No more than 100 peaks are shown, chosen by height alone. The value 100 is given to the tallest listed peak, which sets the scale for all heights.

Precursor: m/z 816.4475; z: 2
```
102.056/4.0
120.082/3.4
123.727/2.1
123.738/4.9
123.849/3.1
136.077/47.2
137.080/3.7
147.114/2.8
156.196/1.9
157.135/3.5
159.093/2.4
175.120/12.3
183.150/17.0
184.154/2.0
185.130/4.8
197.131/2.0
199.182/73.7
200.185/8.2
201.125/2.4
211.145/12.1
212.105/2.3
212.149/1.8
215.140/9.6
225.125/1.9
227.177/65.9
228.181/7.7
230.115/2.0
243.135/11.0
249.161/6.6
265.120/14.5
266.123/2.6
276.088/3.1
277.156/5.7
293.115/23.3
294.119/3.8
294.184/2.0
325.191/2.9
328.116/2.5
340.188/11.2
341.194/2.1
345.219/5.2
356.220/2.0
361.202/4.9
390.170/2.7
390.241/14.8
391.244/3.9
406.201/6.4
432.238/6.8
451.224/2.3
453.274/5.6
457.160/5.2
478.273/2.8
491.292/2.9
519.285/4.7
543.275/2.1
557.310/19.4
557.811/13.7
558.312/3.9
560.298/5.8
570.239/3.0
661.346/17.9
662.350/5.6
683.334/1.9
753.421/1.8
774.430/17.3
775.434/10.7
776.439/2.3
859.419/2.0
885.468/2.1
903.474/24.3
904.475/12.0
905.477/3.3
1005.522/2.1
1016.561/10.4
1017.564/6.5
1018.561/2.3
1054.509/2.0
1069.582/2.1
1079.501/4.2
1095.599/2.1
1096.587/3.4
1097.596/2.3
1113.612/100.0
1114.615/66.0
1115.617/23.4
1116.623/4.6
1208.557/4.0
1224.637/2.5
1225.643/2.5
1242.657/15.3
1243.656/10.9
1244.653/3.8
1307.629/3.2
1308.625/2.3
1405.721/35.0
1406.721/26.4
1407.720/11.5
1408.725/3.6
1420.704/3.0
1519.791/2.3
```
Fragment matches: 1113.612 -> y9; 199.182 -> a2; 1114.615 -> y9 isotope; 227.177 -> b2; 136.077 -> imm(Y); 1405.721 -> y11; 1406.721 -> y11 isotope; 903.474 -> y7; 1115.617 -> y9 2nd isotope; 293.115 -> int YE; 557.310 -> y9++; 661.346 -> y5; 774.430 -> y6; 183.150 -> int PL-CO; 1242.657 -> y10; 390.241 -> b3; 265.120 -> int YE-CO; 557.811 -> y9++ isotope; 175.120 -> y1; 211.145 -> int PL; 904.475 -> y7 isotope; 1407.720 -> y11 2nd isotope; 340.188 -> int EPL; 243.135 -> int LE; 1243.656 -> y10 isotope; 775.434 -> y6 isotope; 1016.561 -> y8; 215.140 -> int LT; 200.185 -> a2 isotope; 228.181 -> b2 isotope; 432.238 -> y3; 249.161 -> int IY-CO; 1017.564 -> y8 isotope; 406.201 -> int IYE; 560.298 -> y4; 277.156 -> int IY; 453.274 -> int PLEL; 662.350 -> y5 isotope; 361.202 -> y2; 519.285 -> b4; 1116.623 -> y9 3rd isotope; 102.056 -> imm(E); 558.312 -> y9++ 2nd isotope; 391.244 -> b3 isotope; 1244.653 -> y10 2nd isotope; 294.119 -> int YE isotope; 137.080 -> imm(Y) isotope; 1408.725 -> y11 3rd isotope; 1096.587 -> y9-NH3; 905.477 -> y7 2nd isotope; 491.292 -> a4; 390.170 -> int YEP; 266.123 -> int YE-CO isotope; 1225.643 -> y10-H2O isotope; 1224.637 -> y10-H2O; 159.093 -> imm(W); 776.439 -> y6 2nd isotope; 1097.596 -> y9-NH3 isotope; 212.105 -> int TQ-H2O; 1018.561 -> y8 2nd isotope; 341.194 -> int EPL isotope; 885.468 -> y7-H2O; 1095.599 -> y9-H2O; 543.275 -> y4-NH3; 230.115 -> int TQ; 184.154 -> int PL-CO isotope; 356.220 -> int LEL; 197.131 -> int LT-H2O; 225.125 -> int LE-H2O; 212.149 -> int PL isotope
Best candidate: IIYEPLELTQAWR
Confidence in the match: 99%
Modifications: none; Elemental formula: C77H118N18O21; Monoisotopic mass: 1630.8719 Da; Precursor mass error: +5.2 ppm; Matched intensity: 91%; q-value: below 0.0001; Source protein: NADH dehydrogenase [ubiquinone] iron-sulfur protein 3, mitochondrial (ALI1, A0A1D8PJ73); Position in protein: 227-239; Protein's organism: Candida albicans

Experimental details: The sample was taken from Candida albicans. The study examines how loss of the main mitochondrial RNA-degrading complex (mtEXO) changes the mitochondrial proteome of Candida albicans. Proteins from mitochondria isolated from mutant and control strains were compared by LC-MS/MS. Sample conditions: material: isolated mitochondria; extract: FASP trypsin digest. Digestion of the proteins employed trypsin. Instrument: LTQ Orbitrap Elite (fragmentation by HCD).